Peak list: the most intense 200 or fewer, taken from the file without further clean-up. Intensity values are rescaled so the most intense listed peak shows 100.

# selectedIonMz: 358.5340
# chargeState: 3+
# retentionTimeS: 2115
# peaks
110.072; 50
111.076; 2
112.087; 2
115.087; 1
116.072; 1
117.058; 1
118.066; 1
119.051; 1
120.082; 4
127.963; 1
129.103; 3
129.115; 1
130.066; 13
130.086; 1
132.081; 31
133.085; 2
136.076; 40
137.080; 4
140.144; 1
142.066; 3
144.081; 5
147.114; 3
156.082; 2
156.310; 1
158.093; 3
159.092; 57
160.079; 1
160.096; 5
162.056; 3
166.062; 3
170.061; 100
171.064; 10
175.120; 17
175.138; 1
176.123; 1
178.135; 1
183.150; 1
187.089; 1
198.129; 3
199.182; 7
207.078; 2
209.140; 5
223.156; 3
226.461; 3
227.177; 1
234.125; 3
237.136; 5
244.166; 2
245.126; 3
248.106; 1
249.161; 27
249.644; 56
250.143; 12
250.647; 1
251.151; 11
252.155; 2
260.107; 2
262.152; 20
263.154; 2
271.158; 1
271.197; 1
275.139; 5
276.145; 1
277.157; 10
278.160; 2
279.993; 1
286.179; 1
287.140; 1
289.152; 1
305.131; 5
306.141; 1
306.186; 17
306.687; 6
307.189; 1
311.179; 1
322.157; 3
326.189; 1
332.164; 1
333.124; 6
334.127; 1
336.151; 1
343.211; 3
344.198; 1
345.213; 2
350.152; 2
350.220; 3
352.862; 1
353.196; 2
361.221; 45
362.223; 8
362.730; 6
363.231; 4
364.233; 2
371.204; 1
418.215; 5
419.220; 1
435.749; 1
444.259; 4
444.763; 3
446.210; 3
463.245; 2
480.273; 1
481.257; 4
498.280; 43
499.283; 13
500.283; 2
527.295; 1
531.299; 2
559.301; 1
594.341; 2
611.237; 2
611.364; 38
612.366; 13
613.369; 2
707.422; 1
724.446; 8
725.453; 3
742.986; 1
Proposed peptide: WYLLHVSR
Estimated probability: 99%
Chemical formula: C52H76N14O11 | Backbone bonds with an ion: 7 of 7 | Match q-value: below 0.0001 | Neutral mass: 1072.580 Da | Order taken from the database: none
Assignments: 110.072 = immonium H, 111.076 = immonium H 13C, 112.087 = immonium R-NH3, 129.115 = immonium R, 136.076 = immonium Y, 137.080 = immonium Y 13C, 158.093 = y1-NH3, 159.092 = immonium W, 160.096 = immonium W 13C, 175.120 = y1, 176.123 = y1 13C, 199.182 = internal LL-CO, 209.140 = internal HV-CO, 223.156 = internal LH-CO, 227.177 = internal LL, 237.136 = internal HV, 245.126 = y2-NH3, 249.161 = internal YL-CO, 249.644 = y4 2+, 250.143 = y4 2+ 13C, 250.647 = y4 2+ 13C2, 251.151 = internal LH, 252.155 = internal LH 13C, 262.152 = y2, 263.154 = y2 13C, 277.157 = internal YL, 278.160 = internal YL 13C, 306.186 = y5 2+, 306.687 = y5 2+ 13C, 307.189 = y5 2+ 13C2, 322.157 = a2, 343.211 = y3-H2O, 344.198 = y3-NH3, 350.152 = b2, 350.220 = internal LHV, 352.862 = prec-NH3 3+, 361.221 = y3, 362.223 = y3 13C, 362.730 = y6 2+, 363.231 = y6 2+ 13C, 364.233 = internal LLH, 435.749 = y7-NH3 2+, 444.259 = y7 2+, 444.763 = y7 2+ 13C, 480.273 = y4-H2O, 481.257 = y4-NH3, 498.280 = y4, 499.283 = y4 13C, 500.283 = y4 13C2, 527.295 = internal YLLH, 594.341 = y5-NH3, 611.364 = y5, 612.366 = y5 13C, 613.369 = y5 13C2, 707.422 = y6-NH3, 724.446 = y6, 725.453 = y6 13C

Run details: The enzyme used for digestion was trypsin. Precursors were fragmented using HCD.